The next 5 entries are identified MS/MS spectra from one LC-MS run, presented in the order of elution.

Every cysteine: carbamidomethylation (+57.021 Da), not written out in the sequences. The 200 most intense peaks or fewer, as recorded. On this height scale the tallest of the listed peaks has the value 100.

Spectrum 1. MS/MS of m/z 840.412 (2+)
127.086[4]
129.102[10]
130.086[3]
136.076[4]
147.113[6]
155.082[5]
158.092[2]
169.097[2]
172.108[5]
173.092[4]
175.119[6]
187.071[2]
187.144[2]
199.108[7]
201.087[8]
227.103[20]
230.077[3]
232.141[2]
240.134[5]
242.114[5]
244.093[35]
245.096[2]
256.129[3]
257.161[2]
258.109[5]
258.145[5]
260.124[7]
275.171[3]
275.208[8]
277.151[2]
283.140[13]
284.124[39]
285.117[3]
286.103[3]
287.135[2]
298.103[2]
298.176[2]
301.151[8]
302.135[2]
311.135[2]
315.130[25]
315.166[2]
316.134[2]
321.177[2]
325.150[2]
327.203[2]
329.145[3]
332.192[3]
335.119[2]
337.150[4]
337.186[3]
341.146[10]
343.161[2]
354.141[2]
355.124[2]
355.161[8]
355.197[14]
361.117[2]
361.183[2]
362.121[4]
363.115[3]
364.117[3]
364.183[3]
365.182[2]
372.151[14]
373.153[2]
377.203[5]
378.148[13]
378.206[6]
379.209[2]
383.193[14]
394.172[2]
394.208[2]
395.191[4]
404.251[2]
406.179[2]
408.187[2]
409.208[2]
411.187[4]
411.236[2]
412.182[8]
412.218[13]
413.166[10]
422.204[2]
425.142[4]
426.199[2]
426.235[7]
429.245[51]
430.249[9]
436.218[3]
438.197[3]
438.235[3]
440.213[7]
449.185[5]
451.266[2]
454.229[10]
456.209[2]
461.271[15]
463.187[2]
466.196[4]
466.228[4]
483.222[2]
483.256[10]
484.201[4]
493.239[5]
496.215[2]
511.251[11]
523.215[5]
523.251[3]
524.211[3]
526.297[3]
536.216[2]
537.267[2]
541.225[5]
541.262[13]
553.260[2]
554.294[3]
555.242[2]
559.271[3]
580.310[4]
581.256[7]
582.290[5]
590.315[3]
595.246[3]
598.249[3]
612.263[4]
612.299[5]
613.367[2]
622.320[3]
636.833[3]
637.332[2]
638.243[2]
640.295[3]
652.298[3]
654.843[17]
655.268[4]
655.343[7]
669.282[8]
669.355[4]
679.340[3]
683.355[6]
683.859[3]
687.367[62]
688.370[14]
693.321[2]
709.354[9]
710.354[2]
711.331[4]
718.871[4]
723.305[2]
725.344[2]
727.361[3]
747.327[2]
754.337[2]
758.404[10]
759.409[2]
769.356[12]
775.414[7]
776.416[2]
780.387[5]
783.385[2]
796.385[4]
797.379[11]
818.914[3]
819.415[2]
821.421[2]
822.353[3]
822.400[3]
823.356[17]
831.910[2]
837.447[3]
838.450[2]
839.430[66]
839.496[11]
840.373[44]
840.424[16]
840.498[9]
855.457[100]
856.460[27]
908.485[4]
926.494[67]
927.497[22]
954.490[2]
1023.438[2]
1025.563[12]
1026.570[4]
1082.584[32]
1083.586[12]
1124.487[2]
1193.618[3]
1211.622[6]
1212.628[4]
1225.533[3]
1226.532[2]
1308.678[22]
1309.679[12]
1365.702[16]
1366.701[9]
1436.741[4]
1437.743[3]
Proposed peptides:
  (carb)-AEAGPEGVAPAPEGEKK | 99%
Ions assigned: 127.086 internal-GP-CO, 129.102 y1-H2O, 130.086 y1-NH3, 147.113 y1, 155.082 internal-GP, 169.097 internal-AP, 173.092 internal-EA-CO, 187.071 internal-EG, 199.108 internal-PE-CO, 201.087 internal-EA, 227.103 internal-PE, 240.134 internal-APA, 244.093 b2, 245.096 b2 isotope, 258.109 internal-EAG, 258.145 internal-EK, 275.208 y2, 284.124 internal-GPE, 287.135 a3, 315.130 b3, 315.166 internal-GEK, 316.134 b3 isotope, 337.186 internal-APAP, 341.146 internal-GPEG, 354.141 b4-H2O, 355.161 internal-EAGP, 372.151 b4, 373.153 b4 isotope, 383.193 internal-PEGV, 395.191 internal-PAPE, 404.251 y3, 413.166 internal-PEGE, 454.229 internal-PEGVA, 461.271 y4, 541.262 internal-PEGEK, 581.256 internal-PAPEGE, 590.315 y5, 598.249 b6, 654.843 y13++, 655.268 b7, 655.343 y13++ isotope, 669.355 y6-H2O, 683.355 y14++, 683.859 y14++ isotope, 687.367 y6, 688.370 y6 isotope, 718.871 y15++, 754.337 b8, 758.404 y7, 759.409 y7 isotope, 831.910 precursor-NH3++, 837.447 y8-H2O, 838.450 y8-H2O isotope, 855.457 y8, 856.460 y8 isotope, 908.485 y9-H2O, 926.494 y9, 927.497 y9 isotope, 1025.563 y10, 1026.570 y10 isotope, 1082.584 y11, 1083.586 y11 isotope, 1193.618 y12-H2O, 1211.622 y12, 1212.628 y12 isotope, 1308.678 y13, 1309.679 y13 isotope, 1365.702 y14, 1366.701 y14 isotope, 1436.741 y15, 1437.743 y15 isotope

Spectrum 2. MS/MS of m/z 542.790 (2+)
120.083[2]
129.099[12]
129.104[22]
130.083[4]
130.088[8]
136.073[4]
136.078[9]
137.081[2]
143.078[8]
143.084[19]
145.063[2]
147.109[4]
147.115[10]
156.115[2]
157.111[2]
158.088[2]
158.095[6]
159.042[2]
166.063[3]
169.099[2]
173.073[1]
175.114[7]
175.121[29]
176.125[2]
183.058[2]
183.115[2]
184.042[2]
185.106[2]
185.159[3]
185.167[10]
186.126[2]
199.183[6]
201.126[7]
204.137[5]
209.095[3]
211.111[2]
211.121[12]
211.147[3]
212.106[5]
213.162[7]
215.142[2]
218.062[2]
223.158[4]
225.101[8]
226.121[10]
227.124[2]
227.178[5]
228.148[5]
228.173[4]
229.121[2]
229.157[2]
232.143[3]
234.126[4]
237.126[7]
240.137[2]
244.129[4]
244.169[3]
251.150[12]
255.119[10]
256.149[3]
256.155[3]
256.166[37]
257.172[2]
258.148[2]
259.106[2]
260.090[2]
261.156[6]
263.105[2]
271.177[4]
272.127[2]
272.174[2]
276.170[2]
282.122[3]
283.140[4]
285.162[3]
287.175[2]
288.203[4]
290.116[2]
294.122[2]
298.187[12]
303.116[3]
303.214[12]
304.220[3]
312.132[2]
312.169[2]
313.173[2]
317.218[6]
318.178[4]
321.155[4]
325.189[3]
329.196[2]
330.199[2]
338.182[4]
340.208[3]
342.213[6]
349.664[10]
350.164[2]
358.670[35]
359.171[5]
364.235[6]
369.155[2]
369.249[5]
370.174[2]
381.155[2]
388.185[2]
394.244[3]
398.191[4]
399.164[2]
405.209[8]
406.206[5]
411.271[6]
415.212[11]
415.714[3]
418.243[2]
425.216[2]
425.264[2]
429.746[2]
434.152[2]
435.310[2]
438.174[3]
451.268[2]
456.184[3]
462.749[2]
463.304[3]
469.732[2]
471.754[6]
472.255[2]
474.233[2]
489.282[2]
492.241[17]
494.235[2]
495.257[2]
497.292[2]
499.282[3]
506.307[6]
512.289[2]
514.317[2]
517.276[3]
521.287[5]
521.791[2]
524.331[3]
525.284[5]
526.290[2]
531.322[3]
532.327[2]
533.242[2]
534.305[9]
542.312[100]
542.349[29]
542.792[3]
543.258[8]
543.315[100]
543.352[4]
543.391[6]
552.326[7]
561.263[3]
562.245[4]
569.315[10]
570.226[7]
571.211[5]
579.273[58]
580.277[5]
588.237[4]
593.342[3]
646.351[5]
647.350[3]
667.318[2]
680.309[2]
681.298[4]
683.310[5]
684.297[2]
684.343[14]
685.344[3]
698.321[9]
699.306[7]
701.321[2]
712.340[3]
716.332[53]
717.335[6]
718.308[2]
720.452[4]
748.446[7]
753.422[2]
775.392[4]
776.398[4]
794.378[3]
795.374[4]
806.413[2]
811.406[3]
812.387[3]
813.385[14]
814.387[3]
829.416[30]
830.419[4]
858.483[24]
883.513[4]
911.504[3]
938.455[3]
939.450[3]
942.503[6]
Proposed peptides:
  (carb)-VILHSSSGNK | 99%
Ions assigned: 130.088 y1-NH3, 143.084 b1, 147.115 y1, 228.173 a2, 244.129 y2-NH3, 251.150 internal-LH, 256.166 b2, 257.172 b2 isotope, 261.156 y2, 294.122 internal-HSS-H2O, 312.132 internal-HSS, 318.178 y3, 338.182 internal-LHS, 349.664 y7-H2O++, 350.164 y7-H2O++ isotope, 358.670 y7++, 359.171 y7++ isotope, 364.235 internal-ILH, 369.249 b3, 388.185 y4-NH3, 399.164 internal-HSSS, 405.209 y4, 406.206 y8-H2O++, 415.212 y8++, 415.714 y8++ isotope, 425.216 internal-LHSS, 451.268 internal-ILHS, 462.749 y9-H2O++, 471.754 y9++, 472.255 y9++ isotope, 474.233 y5-H2O, 492.241 y5, 506.307 b4, 542.792 precursor++, 561.263 y6-H2O, 562.245 y6-NH3, 579.273 y6, 580.277 y6 isotope, 593.342 b5, 698.321 y7-H2O, 699.306 y7-NH3, 716.332 y7, 717.335 y7 isotope, 806.413 b8-H2O, 811.406 y8-H2O, 812.387 y8-NH3, 829.416 y8, 830.419 y8 isotope, 942.503 y9

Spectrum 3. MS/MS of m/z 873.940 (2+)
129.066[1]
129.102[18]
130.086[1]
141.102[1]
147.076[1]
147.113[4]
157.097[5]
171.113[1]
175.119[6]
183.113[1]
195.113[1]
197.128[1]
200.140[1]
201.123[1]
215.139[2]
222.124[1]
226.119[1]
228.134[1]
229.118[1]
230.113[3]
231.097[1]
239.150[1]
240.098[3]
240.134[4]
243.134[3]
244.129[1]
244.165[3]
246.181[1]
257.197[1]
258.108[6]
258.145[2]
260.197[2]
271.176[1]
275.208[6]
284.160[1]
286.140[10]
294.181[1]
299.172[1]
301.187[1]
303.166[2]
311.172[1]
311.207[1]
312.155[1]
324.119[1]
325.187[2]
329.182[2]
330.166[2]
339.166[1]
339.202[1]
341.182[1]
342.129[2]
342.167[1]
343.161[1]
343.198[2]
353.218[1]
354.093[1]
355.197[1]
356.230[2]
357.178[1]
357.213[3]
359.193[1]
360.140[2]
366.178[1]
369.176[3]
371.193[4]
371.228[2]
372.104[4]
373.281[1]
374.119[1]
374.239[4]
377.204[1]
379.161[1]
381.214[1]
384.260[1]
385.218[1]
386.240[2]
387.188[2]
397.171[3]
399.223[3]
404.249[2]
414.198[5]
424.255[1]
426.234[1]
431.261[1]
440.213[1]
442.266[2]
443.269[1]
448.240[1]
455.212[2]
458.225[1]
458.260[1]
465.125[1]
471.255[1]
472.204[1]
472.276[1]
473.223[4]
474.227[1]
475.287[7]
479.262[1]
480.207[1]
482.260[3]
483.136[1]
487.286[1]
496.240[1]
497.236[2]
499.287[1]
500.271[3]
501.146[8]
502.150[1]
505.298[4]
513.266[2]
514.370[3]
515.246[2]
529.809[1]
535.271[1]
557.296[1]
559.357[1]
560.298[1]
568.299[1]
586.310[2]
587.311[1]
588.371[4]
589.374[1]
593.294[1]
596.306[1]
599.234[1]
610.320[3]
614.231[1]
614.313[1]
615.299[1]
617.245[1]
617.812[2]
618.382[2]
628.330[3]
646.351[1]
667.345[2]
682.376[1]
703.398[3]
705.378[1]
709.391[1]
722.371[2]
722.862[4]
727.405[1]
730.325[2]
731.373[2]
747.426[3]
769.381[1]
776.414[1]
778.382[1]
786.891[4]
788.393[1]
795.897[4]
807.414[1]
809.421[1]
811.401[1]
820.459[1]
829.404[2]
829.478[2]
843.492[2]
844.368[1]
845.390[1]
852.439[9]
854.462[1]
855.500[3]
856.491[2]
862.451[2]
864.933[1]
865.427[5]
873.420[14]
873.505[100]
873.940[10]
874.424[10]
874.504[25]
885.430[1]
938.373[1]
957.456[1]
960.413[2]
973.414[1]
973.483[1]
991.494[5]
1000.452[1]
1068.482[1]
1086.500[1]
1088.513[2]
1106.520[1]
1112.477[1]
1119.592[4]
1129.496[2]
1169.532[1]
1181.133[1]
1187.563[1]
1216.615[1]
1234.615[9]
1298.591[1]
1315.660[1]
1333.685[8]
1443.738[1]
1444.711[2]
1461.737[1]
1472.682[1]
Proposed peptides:
  (carb)-IEQVDKEDEITEKK | 99%
Ions assigned: 129.102 a1, 130.086 y1-NH3, 147.113 y1, 157.097 b1, 197.128 internal-IT-H2O, 200.140 internal-QV-CO, 215.139 internal-IT, 228.134 internal-QV, 230.113 internal-EQ-CO, 231.097 internal-TE, 240.098 internal-EQ-H2O, 243.134 internal-EI, 244.129 internal-DK, 257.197 y2-H2O, 258.108 internal-EQ, 258.145 a2, 275.208 y2, 286.140 b2, 339.166 internal-EQV-H2O, 341.182 internal-TEK-H2O, 343.161 internal-QVD, 343.198 internal-VDK, 357.178 internal-EQV, 359.193 internal-TEK, 374.119 internal-EDE, 386.240 y3-H2O, 397.171 b3-NH3, 404.249 y3, 414.198 b3, 471.255 internal-QVDK, 472.204 internal-EQVD, 472.276 internal-ITEK, 473.223 internal-EITE, 474.227 internal-EITE isotope, 487.286 y4-H2O, 496.240 b4-NH3, 505.298 y4, 513.266 b4, 560.298 y9++, 617.812 y10++, 618.382 y5, 667.345 y11++, 722.371 y12-H2O++, 722.862 y12-NH3++, 731.373 y12++, 747.426 y6, 786.891 y13-H2O++, 795.897 y13++, 862.451 y7, 864.933 precursor-H2O++, 865.427 precursor-NH3++, 873.940 precursor++, 885.430 b7, 973.483 y8-H2O, 991.494 y8, 1000.452 b8, 1112.477 b9-NH3, 1119.592 y9, 1129.496 b9, 1216.615 y10-H2O, 1234.615 y10, 1333.685 y11, 1443.738 y12-H2O, 1444.711 y12-NH3, 1461.737 y12, 1472.682 b12

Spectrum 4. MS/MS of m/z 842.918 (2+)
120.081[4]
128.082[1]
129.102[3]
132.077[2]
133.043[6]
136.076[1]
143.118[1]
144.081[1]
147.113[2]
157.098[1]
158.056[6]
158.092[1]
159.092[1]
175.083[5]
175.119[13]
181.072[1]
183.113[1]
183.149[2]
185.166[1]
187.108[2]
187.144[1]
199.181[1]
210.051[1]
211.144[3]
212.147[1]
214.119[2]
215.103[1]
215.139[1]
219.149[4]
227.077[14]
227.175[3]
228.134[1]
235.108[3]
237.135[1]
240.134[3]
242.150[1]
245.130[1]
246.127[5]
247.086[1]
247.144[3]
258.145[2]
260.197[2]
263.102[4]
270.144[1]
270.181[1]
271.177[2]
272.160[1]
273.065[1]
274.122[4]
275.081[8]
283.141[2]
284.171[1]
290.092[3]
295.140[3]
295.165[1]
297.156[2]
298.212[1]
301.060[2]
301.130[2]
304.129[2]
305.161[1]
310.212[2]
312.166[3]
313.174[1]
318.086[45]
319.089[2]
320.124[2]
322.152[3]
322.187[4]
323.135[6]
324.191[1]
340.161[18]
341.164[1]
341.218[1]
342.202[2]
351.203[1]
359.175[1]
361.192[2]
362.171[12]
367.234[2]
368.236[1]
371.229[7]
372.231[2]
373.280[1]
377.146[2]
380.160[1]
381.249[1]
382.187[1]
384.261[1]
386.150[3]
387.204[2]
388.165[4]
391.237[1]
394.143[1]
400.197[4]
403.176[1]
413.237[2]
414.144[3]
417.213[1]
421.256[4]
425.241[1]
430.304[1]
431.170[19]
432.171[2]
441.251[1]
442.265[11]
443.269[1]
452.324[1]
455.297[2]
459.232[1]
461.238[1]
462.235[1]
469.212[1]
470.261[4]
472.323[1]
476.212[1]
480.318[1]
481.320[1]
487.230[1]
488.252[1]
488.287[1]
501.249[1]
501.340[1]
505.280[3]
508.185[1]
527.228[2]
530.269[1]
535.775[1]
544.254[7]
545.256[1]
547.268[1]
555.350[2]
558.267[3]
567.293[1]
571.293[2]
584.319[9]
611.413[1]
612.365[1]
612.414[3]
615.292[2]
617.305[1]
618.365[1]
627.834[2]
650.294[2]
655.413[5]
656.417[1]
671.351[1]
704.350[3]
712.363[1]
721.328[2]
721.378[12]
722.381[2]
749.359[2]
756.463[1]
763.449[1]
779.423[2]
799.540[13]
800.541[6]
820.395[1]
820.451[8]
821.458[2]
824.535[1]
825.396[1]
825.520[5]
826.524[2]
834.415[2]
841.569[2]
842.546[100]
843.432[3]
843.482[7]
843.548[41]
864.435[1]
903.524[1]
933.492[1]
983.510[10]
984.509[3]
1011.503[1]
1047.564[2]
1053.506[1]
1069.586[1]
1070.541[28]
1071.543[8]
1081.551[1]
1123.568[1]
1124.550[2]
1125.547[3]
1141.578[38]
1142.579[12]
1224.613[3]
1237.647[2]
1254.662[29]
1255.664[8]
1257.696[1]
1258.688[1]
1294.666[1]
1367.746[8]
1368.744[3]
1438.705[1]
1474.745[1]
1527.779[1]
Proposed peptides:
  (carb)-NCLLASYVHYVFR | 99%
Ions assigned: 120.081 F immonium, 133.043 C(cam) immonium, 136.076 Y immonium, 158.056 b1, 158.092 y1-NH3, 175.119 y1, 199.181 internal-LL-CO, 219.149 internal-VF-CO, 227.175 internal-LL, 237.135 internal-VH, 246.127 internal-CL-CO, 247.144 internal-VF, 272.160 internal-LAS, 274.122 internal-CL, 290.092 a2, 298.212 internal-LLA, 301.060 b2-NH3, 301.130 internal-HY, 305.161 y2-NH3, 318.086 b2, 319.089 b2 isotope, 322.187 y2, 387.204 internal-CLL, 400.197 internal-YVH, 403.176 a3, 414.144 b3-NH3, 421.256 y3, 431.170 b3, 432.171 b3 isotope, 487.230 internal-SYVH, 527.228 b4-NH3, 535.775 y8++, 544.254 b4, 545.256 b4 isotope, 547.268 internal-HYVF, 567.293 y4-NH3, 571.293 y9++, 584.319 y4, 615.292 b5, 627.834 y10++, 704.350 y5-NH3, 721.378 y5, 722.381 y5 isotope, 820.451 y6, 821.458 y6 isotope, 983.510 y7, 984.509 y7 isotope, 1053.506 y8-NH3, 1070.541 y8, 1071.543 y8 isotope, 1123.568 y9-H2O, 1124.550 y9-NH3, 1141.578 y9, 1142.579 y9 isotope, 1237.647 y10-NH3, 1254.662 y10, 1255.664 y10 isotope, 1367.746 y11, 1368.744 y11 isotope, 1527.779 y12

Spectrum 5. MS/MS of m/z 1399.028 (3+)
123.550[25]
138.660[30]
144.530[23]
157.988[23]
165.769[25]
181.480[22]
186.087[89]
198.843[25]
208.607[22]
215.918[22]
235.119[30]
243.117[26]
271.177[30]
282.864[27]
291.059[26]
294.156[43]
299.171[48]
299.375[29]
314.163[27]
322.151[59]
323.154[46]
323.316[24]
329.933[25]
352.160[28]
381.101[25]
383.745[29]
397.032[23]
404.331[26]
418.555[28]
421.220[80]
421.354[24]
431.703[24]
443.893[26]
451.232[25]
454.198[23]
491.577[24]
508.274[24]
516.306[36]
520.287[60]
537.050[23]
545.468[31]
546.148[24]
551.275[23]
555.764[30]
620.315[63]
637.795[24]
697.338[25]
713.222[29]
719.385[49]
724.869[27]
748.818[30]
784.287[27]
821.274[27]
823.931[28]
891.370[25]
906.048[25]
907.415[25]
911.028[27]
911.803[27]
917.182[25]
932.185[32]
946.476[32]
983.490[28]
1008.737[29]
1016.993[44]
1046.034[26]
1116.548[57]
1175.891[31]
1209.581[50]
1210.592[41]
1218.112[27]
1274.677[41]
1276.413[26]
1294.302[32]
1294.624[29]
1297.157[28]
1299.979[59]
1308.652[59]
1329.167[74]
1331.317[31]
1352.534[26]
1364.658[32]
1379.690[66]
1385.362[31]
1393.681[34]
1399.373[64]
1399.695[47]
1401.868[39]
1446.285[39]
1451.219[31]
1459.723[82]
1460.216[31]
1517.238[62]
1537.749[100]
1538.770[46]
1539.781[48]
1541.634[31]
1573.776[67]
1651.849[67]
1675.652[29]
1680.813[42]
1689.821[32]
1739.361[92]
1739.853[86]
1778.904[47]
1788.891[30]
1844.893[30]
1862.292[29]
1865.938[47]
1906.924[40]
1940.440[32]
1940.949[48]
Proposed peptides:
  (carb)-AALPSHVVTMLDNFPTNLHPMSQLSAAVTALNSESNFAR | 90%
Ions assigned: 186.087 b2, 271.177 a3, 299.171 b3, 322.151 internal-PSH, 421.220 internal-PSHV, 454.198 y8-NH3++, 520.287 internal-PSHVV, 620.315 b6, 719.385 b7, 1209.581 y11, 1210.592 y11 isotope, 1308.652 y12, 1364.658 b25-NH3++, 1379.690 y13, 1393.681 y26-NH3++, 1537.749 y15, 1680.813 y31-NH3++, 1778.904 y17, 1844.893 b35++, 1865.938 y18, 1940.440 y36-NH3++, 1940.949 y36-NH3++ isotope

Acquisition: The sample was prepared from Homo sapiens. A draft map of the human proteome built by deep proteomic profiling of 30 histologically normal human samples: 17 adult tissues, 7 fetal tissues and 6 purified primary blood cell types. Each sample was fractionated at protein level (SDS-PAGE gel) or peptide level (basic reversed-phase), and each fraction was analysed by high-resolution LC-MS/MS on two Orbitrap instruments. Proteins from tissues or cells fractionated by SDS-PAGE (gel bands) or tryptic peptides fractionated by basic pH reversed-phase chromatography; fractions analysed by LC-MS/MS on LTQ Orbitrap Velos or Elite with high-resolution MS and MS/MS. Conditions of this sample: clinical group: histologically normal; time: adult; material: CD4+ T cells; extract: basic reversed-phase peptide fractionation; method: basic reversed-phase fractionation, LTQ Orbitrap Elite; fraction: 03. The enzyme used for digestion was trypsin. Precursors were fragmented using HCD.